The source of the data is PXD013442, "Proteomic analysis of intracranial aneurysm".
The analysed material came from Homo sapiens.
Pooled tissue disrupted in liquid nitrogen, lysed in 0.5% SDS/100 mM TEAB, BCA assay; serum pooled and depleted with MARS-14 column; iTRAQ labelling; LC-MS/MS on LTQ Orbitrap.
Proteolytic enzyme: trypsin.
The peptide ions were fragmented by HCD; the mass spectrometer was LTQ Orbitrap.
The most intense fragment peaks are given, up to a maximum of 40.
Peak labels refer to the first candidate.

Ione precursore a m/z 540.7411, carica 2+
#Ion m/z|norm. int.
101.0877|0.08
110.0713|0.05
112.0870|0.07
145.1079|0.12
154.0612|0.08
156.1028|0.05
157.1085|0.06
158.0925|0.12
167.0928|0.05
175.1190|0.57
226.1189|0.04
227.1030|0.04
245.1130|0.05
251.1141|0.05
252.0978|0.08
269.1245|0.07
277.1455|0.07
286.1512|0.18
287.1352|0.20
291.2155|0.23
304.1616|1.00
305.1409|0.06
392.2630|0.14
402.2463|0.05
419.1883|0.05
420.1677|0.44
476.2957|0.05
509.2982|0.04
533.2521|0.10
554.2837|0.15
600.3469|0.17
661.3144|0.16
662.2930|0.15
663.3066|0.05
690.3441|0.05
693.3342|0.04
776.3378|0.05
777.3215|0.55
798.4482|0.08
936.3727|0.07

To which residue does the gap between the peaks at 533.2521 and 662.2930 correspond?
Gap 129.0409: glutamate (E), residue mass 129.0426.

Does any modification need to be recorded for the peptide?
Yep: an iTRAQ 4-plex tag on the N-terminus and carbamidomethylation on C1.

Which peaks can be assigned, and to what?
175.12,y1+
304.16,y2+
419.19,y3+
661.31,y5+
776.34,y6+
305.14,b1+
420.17,b2+
533.25,b3+
662.29,b4+
777.32,b5+
157.11,y1-H2O+
158.09,y1-NH3+
286.15,y2-H2O+
287.14,y2-NH3+
277.15,a1+
112.09,imm R-NH3
145.11,cleaved tag

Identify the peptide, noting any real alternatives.
[iTRAQ4plex]-C[Carbamidomethyl]DLEDER
ID confidence: 0.99

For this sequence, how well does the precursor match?
Using the theoretical m/z of 540.7410, one obtains an error of +0.1 ppm.

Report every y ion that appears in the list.
y1, y2, y3, y5 and y6.